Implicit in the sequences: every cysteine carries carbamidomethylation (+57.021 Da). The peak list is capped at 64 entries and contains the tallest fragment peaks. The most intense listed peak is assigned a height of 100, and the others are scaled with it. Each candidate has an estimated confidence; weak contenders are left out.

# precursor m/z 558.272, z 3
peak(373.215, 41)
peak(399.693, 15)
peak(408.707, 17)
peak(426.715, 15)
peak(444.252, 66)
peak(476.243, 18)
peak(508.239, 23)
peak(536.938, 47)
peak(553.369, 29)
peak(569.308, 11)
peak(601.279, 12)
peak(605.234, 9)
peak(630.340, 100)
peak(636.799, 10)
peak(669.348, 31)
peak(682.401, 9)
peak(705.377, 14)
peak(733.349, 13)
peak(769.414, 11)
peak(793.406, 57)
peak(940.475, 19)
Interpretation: DGRM(+15.99)EKFYWAPTR - high
PTMs: oxidation on M4
Intensity explained: 60%
Fragment matches:
373.215 y(3)
444.252 y(4)
630.340 y(5)
793.406 y(6)
940.475 y(7)
605.234 b(5)
536.938 precursor-CH4SO+++

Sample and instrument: The biological material was derived from Arabidopsis thaliana. Recorded for this sample: strain: Col-0; time: 2.5 weeks growth; medium: soil, 16 hour photoperiod. Protein digestion was performed with trypsin. Which instrument? Q Exactive.